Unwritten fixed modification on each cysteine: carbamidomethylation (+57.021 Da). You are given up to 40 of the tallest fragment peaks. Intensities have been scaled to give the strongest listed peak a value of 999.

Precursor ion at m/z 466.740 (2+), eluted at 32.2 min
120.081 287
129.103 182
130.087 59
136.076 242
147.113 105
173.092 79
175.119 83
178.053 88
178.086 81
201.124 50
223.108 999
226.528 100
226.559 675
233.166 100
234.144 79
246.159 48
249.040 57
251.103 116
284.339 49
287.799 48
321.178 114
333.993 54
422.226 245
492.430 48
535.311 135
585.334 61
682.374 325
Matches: {"SYFITSSK": 0.99}
PTMs: none
Backbone bonds with an ion: 6 of 7
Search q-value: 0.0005
Assigned peaks: 223.108 a2, 682.374 y6, 120.081 imm F, 422.226 y4, 136.076 imm Y, 129.103 y1-H2O, 535.311 y5, 251.103 b2, 321.178 y3, 147.113 y1, 234.144 y2, 130.087 y1-NH3

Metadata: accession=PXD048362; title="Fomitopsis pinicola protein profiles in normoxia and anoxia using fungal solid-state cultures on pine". The material is from Fomitopsis pinicola. The proteins underwent trypsin digestion. Spectra were acquired on Orbitrap Exploris 480.